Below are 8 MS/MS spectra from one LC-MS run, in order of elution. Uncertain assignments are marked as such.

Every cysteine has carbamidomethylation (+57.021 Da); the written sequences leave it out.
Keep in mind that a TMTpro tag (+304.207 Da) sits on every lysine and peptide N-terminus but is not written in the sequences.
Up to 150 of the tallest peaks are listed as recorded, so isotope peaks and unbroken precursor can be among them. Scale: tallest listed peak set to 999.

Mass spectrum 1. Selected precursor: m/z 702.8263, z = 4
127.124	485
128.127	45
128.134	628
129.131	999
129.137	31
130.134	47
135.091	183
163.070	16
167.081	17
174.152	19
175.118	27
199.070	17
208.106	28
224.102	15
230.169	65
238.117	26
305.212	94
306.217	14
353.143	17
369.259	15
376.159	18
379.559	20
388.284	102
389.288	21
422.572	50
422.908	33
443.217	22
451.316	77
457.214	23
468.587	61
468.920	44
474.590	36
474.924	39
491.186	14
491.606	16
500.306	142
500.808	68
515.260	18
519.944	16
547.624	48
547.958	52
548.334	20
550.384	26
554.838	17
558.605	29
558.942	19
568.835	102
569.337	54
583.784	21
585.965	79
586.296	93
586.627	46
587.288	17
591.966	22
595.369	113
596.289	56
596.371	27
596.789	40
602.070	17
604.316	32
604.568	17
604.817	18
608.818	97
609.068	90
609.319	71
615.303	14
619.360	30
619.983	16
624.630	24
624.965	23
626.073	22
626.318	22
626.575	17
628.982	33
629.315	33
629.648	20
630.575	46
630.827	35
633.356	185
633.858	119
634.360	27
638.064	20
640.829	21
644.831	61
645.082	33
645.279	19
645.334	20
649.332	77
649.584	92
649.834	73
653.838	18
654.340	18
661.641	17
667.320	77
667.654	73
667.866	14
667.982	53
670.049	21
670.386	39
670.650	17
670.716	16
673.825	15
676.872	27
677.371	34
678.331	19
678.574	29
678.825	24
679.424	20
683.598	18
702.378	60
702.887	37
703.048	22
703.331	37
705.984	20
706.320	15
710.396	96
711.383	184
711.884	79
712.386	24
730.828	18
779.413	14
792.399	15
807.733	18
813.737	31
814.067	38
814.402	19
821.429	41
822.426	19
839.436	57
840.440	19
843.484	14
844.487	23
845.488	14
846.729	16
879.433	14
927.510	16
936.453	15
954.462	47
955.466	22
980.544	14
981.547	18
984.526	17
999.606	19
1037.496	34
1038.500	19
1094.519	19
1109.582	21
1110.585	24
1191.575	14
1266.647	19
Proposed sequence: KFDHESS(+79.97)PGT(+79.97)DEDKSG (confidence 95%); alternatively KFDHES(+79.97)SPGT(+79.97)DEDKSG (confidence 5%)
Modifications: phosphorylation on S7 and phosphorylation on T10 | Theoretical neutral mass: 2807.2874 Da | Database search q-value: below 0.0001 | Neutral mass: 2807.276 Da | Residues whose order the peaks leave open: F2-D3, P8-G9, S15-G16
Labelled peaks, taking the likeliest candidate: 129.13 is reporter ion; 128.13 is reporter ion; 127.12 is reporter ion; 633.36 is b5++; 711.38 is b7-H3PO4++; 500.31 is b3++; 633.86 is b5++ isotope; 595.37 is y3+; 568.84 is b4++; 710.40 is y4+; 305.21 is cleaved tag; 711.88 is b7-H3PO4++ isotope; 500.81 is b3++ isotope; 839.44 is y5+; 596.29 is y9-H3PO4++; 569.34 is b4++ isotope; 422.57 is b5+++; 130.13 is reporter ion; 954.46 is y6+; 128.13 is reporter ion; 821.43 is y5-H2O+; 596.79 is y9-H3PO4++ isotope; 677.37 is EDK internal; 1037.50 is y7-H3PO4+; 422.91 is b5+++ isotope; 129.14 is reporter ion; 558.61 is b9+++; 634.36 is b5++ 2nd isotope; 596.37 is y3+ isotope; 676.87 is b6++; 712.39 is b7-H3PO4++ 2nd isotope; 955.47 is y6+ isotope; 379.56 is b4+++; 999.61 is b3+; 1038.50 is y7-H3PO4+ isotope; 840.44 is y5+ isotope; 822.43 is y5-H2O+ isotope; 678.33 is prec-H3PO4++++; 1094.52 is y8-H3PO4+; 645.28 is y9++; 558.94 is b9+++ isotope; 163.07 is y2+; 369.26 is b1++; 792.40 is DEDK internal; 936.45 is y6-H2O+; 667.87 is b6-H2O++; 1191.58 is y9-H3PO4+; 306.22 is cleaved tag isotope

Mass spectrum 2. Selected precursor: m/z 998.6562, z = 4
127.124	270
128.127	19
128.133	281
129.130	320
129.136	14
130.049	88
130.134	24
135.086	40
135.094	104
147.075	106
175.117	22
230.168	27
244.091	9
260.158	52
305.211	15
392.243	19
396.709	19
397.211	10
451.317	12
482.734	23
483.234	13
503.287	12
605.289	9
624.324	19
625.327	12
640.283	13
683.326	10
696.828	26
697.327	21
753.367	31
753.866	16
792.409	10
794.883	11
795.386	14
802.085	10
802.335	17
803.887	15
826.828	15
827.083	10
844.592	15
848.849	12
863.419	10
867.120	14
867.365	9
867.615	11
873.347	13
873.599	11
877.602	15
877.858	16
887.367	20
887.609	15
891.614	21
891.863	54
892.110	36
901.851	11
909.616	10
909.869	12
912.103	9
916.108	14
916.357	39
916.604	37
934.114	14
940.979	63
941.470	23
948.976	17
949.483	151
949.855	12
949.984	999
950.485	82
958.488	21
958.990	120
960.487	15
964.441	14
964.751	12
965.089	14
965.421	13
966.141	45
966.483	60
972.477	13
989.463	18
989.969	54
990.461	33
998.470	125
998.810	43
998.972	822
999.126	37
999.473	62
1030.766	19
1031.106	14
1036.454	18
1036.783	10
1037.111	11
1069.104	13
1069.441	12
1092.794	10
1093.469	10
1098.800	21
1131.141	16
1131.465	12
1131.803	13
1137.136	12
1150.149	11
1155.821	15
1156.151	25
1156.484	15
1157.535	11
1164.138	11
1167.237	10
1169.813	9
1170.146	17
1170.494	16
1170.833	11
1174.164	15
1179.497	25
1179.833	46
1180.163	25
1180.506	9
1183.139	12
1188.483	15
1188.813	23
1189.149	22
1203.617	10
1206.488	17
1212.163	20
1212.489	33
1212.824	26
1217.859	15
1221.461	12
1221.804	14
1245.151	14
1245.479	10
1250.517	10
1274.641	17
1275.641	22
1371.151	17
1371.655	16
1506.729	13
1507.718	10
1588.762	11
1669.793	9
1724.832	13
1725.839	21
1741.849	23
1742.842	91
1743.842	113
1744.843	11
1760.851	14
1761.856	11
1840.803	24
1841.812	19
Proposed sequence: TRDDGDEEGLLTHS(+79.97)EEELEHS(+79.97)QDTDADDGALQ (confidence 30%); alternatively TRDDGDEEGLLTHSEEELEHS(+79.97)QDT(+79.97)DADDGALQ (confidence 30%); alternatively TRDDGDEEGLLTHS(+79.97)EEELEHSQDT(+79.97)DADDGALQ (confidence 20%)
Neutral mass: 3990.596 Da
Labelled peaks, taking the likeliest candidate: 129.13 is reporter ion; 128.13 is reporter ion; 127.12 is reporter ion; 1743.84 is b13+; 147.08 is y1+; 260.16 is y2+; 753.37 is b11++; 696.83 is b10++; 130.13 is reporter ion; 482.73 is b6++; 1725.84 is b13-H2O+; 697.33 is b10++ isotope; 887.37 is y9-H2O+; 128.13 is reporter ion; 396.71 is b4++; 753.87 is b11++ isotope; 305.21 is cleaved tag; 803.89 is b12++; 795.39 is b12-NH3++; 129.14 is reporter ion; 483.23 is b6++ isotope; 640.28 is b9++; 794.88 is b12-H2O++; 1588.76 is b12-H2O+; 1744.84 is b13+ isotope; 792.41 is b4+; 397.21 is b4++ isotope; 863.42 is b13-H2O++

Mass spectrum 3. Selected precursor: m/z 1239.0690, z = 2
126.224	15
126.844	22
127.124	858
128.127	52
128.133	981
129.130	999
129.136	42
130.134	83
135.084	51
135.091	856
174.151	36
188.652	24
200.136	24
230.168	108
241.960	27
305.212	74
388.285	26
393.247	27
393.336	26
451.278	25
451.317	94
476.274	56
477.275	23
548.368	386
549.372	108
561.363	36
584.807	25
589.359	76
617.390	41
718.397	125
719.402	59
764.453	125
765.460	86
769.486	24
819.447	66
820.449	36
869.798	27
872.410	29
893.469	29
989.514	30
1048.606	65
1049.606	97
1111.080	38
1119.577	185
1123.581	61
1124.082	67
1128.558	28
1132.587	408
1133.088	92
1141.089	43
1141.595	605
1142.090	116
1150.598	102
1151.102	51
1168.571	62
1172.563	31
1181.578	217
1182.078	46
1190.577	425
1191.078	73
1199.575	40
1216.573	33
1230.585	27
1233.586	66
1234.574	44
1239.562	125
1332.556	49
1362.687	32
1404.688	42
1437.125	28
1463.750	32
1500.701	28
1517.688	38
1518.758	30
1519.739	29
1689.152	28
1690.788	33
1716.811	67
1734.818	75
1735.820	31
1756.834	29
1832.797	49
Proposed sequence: GNIETTS(+79.97)EDGQVFS(+79.97)PK (confidence 60%); alternatively GNIETT(+79.97)SEDGQVFS(+79.97)PK (confidence 40%)
Neutral mass: 2476.123 Da
Labelled peaks, taking the likeliest candidate: 129.13 is reporter ion; 128.13 is reporter ion; 127.12 is reporter ion; 548.37 is y2+; 718.40 is b4+; 764.45 is y4-H3PO4+; 549.37 is y2+ isotope; 451.32 is y1+; 765.46 is y4-H3PO4+ isotope; 130.13 is reporter ion; 589.36 is b3+; 305.21 is cleaved tag; 819.45 is b5+; 1233.59 is b9-H3PO4+; 1048.61 is y7-H3PO4+; 719.40 is b4+ isotope; 476.27 is b2+; 128.13 is reporter ion; 129.14 is reporter ion; 617.39 is y3-H3PO4+; 561.36 is a3+; 820.45 is b5+ isotope; 989.51 is b7-H3PO4+; 1128.56 is y7-H2O+; 477.28 is b2+ isotope

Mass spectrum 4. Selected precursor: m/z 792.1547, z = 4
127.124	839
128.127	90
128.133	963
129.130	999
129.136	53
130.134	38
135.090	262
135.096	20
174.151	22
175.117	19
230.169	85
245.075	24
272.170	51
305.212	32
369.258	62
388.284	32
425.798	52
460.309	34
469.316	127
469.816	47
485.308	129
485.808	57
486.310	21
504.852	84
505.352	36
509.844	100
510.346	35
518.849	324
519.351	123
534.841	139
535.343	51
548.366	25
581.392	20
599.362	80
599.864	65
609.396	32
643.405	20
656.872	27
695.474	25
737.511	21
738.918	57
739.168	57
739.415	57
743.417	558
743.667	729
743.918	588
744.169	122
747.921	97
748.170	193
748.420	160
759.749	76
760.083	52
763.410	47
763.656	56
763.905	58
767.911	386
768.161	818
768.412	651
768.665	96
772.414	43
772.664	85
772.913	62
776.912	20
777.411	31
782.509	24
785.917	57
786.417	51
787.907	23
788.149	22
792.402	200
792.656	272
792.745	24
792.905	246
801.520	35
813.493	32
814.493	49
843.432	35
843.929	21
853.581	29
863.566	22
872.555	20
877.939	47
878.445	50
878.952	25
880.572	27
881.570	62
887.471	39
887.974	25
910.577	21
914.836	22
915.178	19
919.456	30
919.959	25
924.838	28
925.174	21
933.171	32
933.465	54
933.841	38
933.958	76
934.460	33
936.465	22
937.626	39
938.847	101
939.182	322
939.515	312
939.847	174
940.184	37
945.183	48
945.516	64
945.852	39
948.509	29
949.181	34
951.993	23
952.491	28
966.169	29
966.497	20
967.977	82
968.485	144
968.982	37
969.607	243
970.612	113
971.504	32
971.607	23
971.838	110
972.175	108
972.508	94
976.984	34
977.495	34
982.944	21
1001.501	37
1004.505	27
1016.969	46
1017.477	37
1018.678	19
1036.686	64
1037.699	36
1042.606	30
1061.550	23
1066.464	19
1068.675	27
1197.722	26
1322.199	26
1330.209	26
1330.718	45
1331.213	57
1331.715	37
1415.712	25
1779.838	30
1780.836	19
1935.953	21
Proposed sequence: KLSVSENKES(+79.97)LTEDAS(+79.97)EAR (confidence 30%); alternatively KLSVSENKES(+79.97)LT(+79.97)EDASEAR (confidence 15%); alternatively KLSVS(+79.97)ENKES(+79.97)LTEDASEAR (confidence 10%); alternatively KLSVSENKESLT(+79.97)EDAS(+79.97)EAR (confidence 10%)
Neutral mass: 3164.590 Da
Labelled peaks, taking the likeliest candidate: 129.13 is reporter ion; 128.13 is reporter ion; 127.12 is reporter ion; 518.85 is b4++; 469.32 is b3++; 519.35 is b4++ isotope; 509.84 is b4-H2O++; 128.13 is reporter ion; 772.66 is y17+++; 1036.69 is b4+; 369.26 is b1++; 129.14 is reporter ion; 425.80 is b2++; 469.82 is b3++ isotope; 937.63 is b3+; 130.13 is reporter ion; 1037.70 is b4+ isotope; 510.35 is b4-H2O++ isotope; 460.31 is b3-H2O++; 305.21 is cleaved tag; 737.51 is b1+; 175.12 is y1+; 1018.68 is b4-H2O+

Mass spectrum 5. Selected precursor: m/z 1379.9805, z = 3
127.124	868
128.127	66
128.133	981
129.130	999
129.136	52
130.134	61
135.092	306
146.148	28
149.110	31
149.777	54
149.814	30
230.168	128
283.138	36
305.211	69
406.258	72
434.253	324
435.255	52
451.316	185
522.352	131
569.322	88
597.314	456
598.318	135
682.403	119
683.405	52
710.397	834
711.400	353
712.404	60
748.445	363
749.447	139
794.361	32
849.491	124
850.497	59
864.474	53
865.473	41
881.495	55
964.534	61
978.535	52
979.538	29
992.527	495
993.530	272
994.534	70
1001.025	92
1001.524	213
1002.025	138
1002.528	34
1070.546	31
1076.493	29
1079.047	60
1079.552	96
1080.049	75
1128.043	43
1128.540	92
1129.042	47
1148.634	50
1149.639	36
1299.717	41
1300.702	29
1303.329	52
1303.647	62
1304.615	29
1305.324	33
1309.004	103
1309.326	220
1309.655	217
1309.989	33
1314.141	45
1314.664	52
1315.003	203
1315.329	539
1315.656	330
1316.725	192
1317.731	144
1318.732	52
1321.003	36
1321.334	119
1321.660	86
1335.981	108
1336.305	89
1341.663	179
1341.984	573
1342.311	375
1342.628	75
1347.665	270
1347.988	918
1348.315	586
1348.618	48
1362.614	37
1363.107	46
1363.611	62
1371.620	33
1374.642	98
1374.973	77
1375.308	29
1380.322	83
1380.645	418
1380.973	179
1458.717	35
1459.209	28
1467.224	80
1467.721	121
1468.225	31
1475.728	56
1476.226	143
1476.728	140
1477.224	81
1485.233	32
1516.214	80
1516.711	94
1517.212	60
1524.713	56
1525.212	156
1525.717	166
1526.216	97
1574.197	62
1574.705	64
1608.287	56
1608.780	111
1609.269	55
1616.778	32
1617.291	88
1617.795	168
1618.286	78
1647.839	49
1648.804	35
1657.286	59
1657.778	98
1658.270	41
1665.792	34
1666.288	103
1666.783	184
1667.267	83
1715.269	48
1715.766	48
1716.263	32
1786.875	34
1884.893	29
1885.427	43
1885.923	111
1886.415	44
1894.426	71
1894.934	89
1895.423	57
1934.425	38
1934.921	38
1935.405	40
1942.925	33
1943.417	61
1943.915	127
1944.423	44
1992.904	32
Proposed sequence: EYIPGQPPLS(+79.97)QSSDSS(+79.97)PTRNSEPAGLETPEAK (confidence 30%); alternatively EYIPGQPPLSQS(+79.97)SDSS(+79.97)PTRNSEPAGLETPEAK (confidence 25%); alternatively EYIPGQPPLSQSS(+79.97)DSS(+79.97)PTRNSEPAGLETPEAK (confidence 20%); alternatively EYIPGQPPLS(+79.97)QSSDS(+79.97)SPTRNSEPAGLETPEAK (confidence 5%)
Neutral mass: 4136.920 Da
Labelled peaks, taking the likeliest candidate: 129.13 is reporter ion; 128.13 is reporter ion; 127.12 is reporter ion; 710.40 is b3+; 992.53 is b6+; 597.31 is b2+; 748.45 is y4+; 711.40 is b3+ isotope; 434.25 is b1+; 993.53 is b6+ isotope; 1001.52 is y16++ isotope; 1316.73 is y10+; 451.32 is y1+; 1666.78 is y29-H3PO4++ 2nd isotope; 1525.72 is y26-H3PO4++ 2nd isotope; 1525.21 is y26-H3PO4++ isotope; 1317.73 is y10+ isotope; 749.45 is y4+ isotope; 1002.03 is y16++ 2nd isotope; 598.32 is b2+ isotope; 522.35 is y2+; 849.49 is y5+; 682.40 is a3+; 1666.29 is y29-H3PO4++ isotope; 1526.22 is y26-H3PO4++ 3rd isotope; 1079.55 is y18-H3PO4++ isotope; 1128.54 is y18++ isotope; 1001.03 is y16++; 569.32 is a2+; 1080.05 is y18-H3PO4++ 2nd isotope; 406.26 is a1+; 994.53 is b6+ 2nd isotope; 305.21 is cleaved tag; 128.13 is reporter ion; 1363.61 is b22-H3PO4++ 2nd isotope; 964.53 is a6+; 130.13 is reporter ion; 712.40 is b3+ 2nd isotope; 1079.05 is y18-H3PO4++; 850.50 is y5+ isotope; 1524.71 is y26-H3PO4++; 864.47 is b5+; 1318.73 is y10+ 2nd isotope; 435.26 is b1+ isotope; 978.54 is y6+; 129.14 is reporter ion; 683.41 is a3+ isotope; 1148.63 is y8+; 1129.04 is y18++ 2nd isotope; 1363.11 is b22-H3PO4++ isotope; 1128.04 is y18++; 865.47 is b5+ isotope; 1299.72 is b9+; 1362.61 is b22-H3PO4++; 1149.64 is y8+ isotope; 283.14 is PGQ internal; 1665.79 is y29-H3PO4++; 1002.53 is y16++ 3rd isotope; 979.54 is y6+ isotope

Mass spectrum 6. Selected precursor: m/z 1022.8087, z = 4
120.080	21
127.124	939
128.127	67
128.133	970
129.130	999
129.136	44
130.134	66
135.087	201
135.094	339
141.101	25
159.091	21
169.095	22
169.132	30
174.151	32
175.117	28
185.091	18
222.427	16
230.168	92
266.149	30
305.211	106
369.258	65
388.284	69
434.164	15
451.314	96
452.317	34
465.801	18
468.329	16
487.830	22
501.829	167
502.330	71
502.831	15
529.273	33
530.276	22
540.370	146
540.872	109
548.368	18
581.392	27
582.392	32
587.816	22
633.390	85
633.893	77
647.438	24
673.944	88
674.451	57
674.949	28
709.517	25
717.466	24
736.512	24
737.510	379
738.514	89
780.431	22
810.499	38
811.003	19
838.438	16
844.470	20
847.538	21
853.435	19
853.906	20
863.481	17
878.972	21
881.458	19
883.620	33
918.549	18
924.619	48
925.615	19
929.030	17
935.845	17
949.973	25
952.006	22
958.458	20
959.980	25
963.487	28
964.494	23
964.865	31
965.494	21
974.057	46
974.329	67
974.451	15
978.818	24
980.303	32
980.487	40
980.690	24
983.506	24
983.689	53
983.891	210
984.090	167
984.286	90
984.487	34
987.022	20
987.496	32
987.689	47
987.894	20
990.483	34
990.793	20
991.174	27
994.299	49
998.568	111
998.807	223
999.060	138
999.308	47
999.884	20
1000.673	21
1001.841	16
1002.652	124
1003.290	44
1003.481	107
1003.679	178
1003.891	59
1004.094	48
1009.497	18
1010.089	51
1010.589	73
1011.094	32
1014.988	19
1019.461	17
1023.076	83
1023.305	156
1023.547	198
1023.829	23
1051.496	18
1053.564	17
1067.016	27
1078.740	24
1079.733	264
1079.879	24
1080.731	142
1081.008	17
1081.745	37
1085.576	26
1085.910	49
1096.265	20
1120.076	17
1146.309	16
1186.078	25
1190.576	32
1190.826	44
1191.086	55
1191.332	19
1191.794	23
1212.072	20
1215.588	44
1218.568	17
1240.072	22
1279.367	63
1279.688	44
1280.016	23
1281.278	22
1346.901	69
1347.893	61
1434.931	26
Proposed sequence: KPPAPPS(+79.97)PVQSQS(+79.97)PSTNWSPAVPVKK (confidence 60%); alternatively KPPAPPS(+79.97)PVQS(+79.97)QSPSTNWSPAVPVKK (confidence 35%)
Neutral mass: 4087.206 Da
Labelled peaks, taking the likeliest candidate: 129.13 is reporter ion; 128.13 is reporter ion; 127.12 is reporter ion; 737.51 is b1+; 1079.73 is y4+; 501.83 is b4++; 540.37 is y4++; 1080.73 is y4+ isotope; 1002.65 is b4+; 540.87 is y4++ isotope; 305.21 is cleaved tag; 451.31 is y1+; 738.51 is b1+ isotope; 673.94 is y7++; 633.39 is b7-H3PO4++; 633.89 is b7-H3PO4++ isotope; 1010.59 is y13++ isotope; 502.33 is b4++ isotope; 1346.90 is y7+; 128.13 is reporter ion; 130.13 is reporter ion; 369.26 is b1++; 1347.89 is y7+ isotope; 674.45 is y7++ isotope; 1010.09 is y13++; 129.14 is reporter ion; 810.50 is y9++; 452.32 is y1+ isotope; 883.62 is y2+; 1011.09 is y13++ 2nd isotope; 266.15 is PPA internal; 674.95 is y7++ 2nd isotope; 581.39 is y5-NH3++; 709.52 is a1+; 717.47 is y8++; 780.43 is b9++; 952.01 is b12++; 159.09 is imm(W); 878.97 is b11-H2O++; 844.47 is b10++; 811.00 is y9++ isotope; 502.83 is b4++ 2nd isotope

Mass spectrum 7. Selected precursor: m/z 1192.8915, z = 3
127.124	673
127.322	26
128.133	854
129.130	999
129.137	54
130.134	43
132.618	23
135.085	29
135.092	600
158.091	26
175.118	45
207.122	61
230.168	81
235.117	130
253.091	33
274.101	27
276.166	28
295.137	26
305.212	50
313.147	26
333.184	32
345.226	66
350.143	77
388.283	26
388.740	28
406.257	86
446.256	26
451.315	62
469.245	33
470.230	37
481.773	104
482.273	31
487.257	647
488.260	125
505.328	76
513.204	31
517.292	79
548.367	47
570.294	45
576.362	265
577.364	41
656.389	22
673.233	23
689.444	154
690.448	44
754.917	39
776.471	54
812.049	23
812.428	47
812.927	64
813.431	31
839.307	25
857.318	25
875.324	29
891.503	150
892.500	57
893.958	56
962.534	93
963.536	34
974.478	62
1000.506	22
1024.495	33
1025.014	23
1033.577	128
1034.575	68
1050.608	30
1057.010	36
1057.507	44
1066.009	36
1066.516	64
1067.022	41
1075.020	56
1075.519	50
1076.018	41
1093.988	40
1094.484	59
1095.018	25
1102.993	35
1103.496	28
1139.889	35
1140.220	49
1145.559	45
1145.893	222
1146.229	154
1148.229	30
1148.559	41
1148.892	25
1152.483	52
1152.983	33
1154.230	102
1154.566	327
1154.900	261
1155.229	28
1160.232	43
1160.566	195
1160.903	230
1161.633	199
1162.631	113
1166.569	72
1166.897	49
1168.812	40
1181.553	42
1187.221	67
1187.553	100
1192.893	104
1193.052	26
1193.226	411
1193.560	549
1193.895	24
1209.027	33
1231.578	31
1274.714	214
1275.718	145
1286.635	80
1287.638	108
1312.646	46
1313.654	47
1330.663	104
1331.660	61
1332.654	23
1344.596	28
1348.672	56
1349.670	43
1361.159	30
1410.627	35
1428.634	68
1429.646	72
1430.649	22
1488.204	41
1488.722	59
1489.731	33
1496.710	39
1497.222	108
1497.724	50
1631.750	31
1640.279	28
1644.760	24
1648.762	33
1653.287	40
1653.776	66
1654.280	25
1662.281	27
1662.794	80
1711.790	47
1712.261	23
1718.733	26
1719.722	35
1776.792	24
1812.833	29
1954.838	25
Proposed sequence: TVAISDAAQLPHDYCTTPGGTLFSTT(+79.97)PGGTR (confidence 90%)
Modifications: phosphorylation on T26 | Theoretical neutral mass: 3575.6928 Da | Neutral mass: 3575.653 Da | Residues whose order the peaks leave open: P11-H12, C15-T16, P18-L22, S24-T26, P27-G28
Labelled peaks: 129.13 is reporter ion; 128.13 is reporter ion; 127.12 is reporter ion; 487.26 is y5+; 1193.56 is prec+++ 2nd isotope; 1193.23 is prec+++ isotope; 576.36 is b3+; 1274.71 is b10+; 1161.63 is b9+; 689.44 is b4+; 891.50 is b6+; 1275.72 is b10+ isotope; 235.12 is PH internal; 1033.58 is b8+; 488.26 is y5+ isotope; 1162.63 is b9+ isotope; 1287.64 is b22++; 1497.22 is b26-H3PO4++ isotope; 1330.66 is y14-H3PO4+; 1192.89 is prec+++; 1187.55 is prec-NH3+++ isotope; 962.53 is b7+; 406.26 is b1+; 350.14 is PHD internal; 505.33 is b2+; 1429.65 is y14+ isotope; 1428.63 is y14+; 1034.58 is b8+ isotope; 1187.22 is prec-NH3+++; 812.93 is b13++ isotope; 1066.52 is b17-NH3++; 207.12 is PH-CO internal; 1331.66 is y14-H3PO4+ isotope; 892.50 is b6+ isotope; 893.96 is b14++; 1075.02 is b17++; 776.47 is b5+; 129.14 is reporter ion; 1497.72 is b26-H3PO4++ 2nd isotope; 1075.52 is b17++ isotope; 305.21 is cleaved tag; 548.37 is a3+; 812.43 is b13++; 175.12 is y1+; 570.29 is y6-H3PO4+; 690.45 is b4+ isotope; 130.13 is reporter ion; 1160.23 is prec-H3PO4+++; 1076.02 is b17++ 2nd isotope; 1067.02 is b17-NH3++ isotope; 577.36 is b3+ isotope; 1496.71 is b26-H3PO4++; 754.92 is b12++; 470.23 is y5-NH3+; 1066.01 is b17-H2O++; 1410.63 is y14-H2O+; 1102.99 is y21-H3PO4++; 963.54 is b7+ isotope; 253.09 is HD internal; 469.25 is y5-H2O+; 1024.50 is b16++; 333.18 is y3+; 813.43 is b13++ 2nd isotope; 513.20 is PHDY internal; 1361.16 is b23++; 1103.50 is y21-H3PO4++ isotope; 276.17 is y2+; 274.10 is SDA internal; 158.09 is y1-NH3+; 313.15 is TPGG internal; 1193.90 is prec+++ 3rd isotope; 673.23 is PHDYC internal; 1332.65 is y14-H3PO4+ 2nd isotope; 1430.65 is y14+ 2nd isotope

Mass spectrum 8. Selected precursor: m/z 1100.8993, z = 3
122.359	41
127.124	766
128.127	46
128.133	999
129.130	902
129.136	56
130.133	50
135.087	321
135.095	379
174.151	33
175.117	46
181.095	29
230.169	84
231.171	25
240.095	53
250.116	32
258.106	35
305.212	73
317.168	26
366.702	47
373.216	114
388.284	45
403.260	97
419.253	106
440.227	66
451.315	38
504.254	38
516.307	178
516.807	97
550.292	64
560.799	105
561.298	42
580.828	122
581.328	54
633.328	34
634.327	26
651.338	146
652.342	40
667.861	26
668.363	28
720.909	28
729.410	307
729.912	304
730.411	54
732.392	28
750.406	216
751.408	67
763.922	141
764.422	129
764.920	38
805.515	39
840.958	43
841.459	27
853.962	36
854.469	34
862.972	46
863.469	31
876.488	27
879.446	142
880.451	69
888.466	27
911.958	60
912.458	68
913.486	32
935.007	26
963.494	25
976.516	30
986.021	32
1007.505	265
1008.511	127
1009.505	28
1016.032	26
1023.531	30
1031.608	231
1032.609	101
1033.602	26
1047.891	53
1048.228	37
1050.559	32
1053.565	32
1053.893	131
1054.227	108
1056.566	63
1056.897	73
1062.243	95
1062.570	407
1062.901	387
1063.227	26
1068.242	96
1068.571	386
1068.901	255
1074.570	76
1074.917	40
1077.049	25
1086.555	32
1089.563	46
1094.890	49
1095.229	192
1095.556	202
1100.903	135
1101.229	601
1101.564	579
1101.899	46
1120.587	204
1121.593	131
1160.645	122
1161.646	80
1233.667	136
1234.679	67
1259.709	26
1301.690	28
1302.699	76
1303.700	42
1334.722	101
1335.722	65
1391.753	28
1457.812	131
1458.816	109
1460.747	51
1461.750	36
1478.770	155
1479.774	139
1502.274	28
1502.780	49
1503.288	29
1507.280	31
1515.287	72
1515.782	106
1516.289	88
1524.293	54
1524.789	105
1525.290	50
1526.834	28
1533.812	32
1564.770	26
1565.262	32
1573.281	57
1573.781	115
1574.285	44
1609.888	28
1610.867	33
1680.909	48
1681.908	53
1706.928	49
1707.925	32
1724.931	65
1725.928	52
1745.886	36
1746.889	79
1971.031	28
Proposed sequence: NMTVEQLLTGSPTS(+79.97)PTVEPEKPTR (confidence 99%)
Modifications: phosphorylation on S14 | Theoretical neutral mass: 3299.6970 Da | Neutral mass: 3299.676 Da | Residues whose order the peaks leave open: G10-S11, P12-S14, P15-T16, P19-E20, P22-T23
Labelled peaks: 128.13 is reporter ion; 129.13 is reporter ion; 127.12 is reporter ion; 729.41 is y10++; 729.91 is y10++ isotope; 1007.51 is b6+; 1031.61 is y6+; 750.41 is b4+; 1120.59 is b7+; 1095.56 is prec-NH3+++ isotope; 1095.23 is prec-NH3+++; 516.31 is y6++; 1478.77 is b11+; 651.34 is b3+; 879.45 is b5+; 763.92 is y11-H3PO4++; 1479.77 is b11+ isotope; 1233.67 is b8+; 1457.81 is y10+; 1121.59 is b7+ isotope; 764.42 is y11-H3PO4++ isotope; 1008.51 is b6+ isotope; 1160.65 is y7+; 580.83 is y7++; 373.22 is y3+; 1458.82 is y10+ isotope; 419.25 is b1+; 1334.72 is b9+; 1032.61 is y6+ isotope; 403.26 is y4++; 516.81 is y6++ isotope; 1068.24 is prec-H3PO4+++; 1161.65 is y7+ isotope; 305.21 is cleaved tag; 880.45 is b5+ isotope; 912.46 is y13++ isotope; 751.41 is b4+ isotope; 1234.68 is b8+ isotope; 1724.93 is y13-H3PO4+; 1335.72 is b9+ isotope; 550.29 is b2+; 911.96 is y13++; 129.14 is reporter ion; 581.33 is y7++ isotope; 730.41 is y10++ 2nd isotope; 240.10 is EQ-H2O internal; 1725.93 is y13-H3PO4+ isotope; 1460.75 is b11-H2O+; 130.13 is reporter ion; 1094.89 is prec-H2O+++; 862.97 is y13-H3PO4++; 128.13 is reporter ion; 175.12 is y1+; 652.34 is b3+ isotope; 805.52 is y4+; 764.92 is y11-H3PO4++ 2nd isotope; 1461.75 is b11-H2O+ isotope; 1745.89 is b14-H3PO4+; 258.11 is EQ internal; 633.33 is b3-H2O+; 863.47 is y13-H3PO4++ isotope; 1526.83 is y11-H3PO4+; 732.39 is b4-H2O+; 1009.51 is b6+ 2nd isotope; 1259.71 is y8+; 634.33 is b3-H2O+ isotope

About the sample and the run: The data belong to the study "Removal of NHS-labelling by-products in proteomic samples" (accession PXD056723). The study's record names Homo sapiens and Bos taurus. The study develops a post-labelling treatment to reverse over-labelling of serine, threonine and tyrosine residues by NHS-ester isobaric (TMT) reagents, aiming to improve identification and quantitation. A BSA/casein digest was treated with methanol, ammonium hydroxide, hydroxylamine or methylamine, and TMTpro-labelled Expi293 human cell peptides were quenched with Tris, hydroxylamine or methylamine, then pooled and phospho-enriched to test compatibility with phosphopeptides. The sample: strain: Expi293; material: cell line tryptic peptides; treatment: pooled quench conditions; extract: phosphopeptide enriched (Zr IMAC); pooled channels: Tris, hydroxylamine, methylamine quench. Protease for the digest: trypsin. Spectra from Orbitrap Ascend, fragmentation method HCD.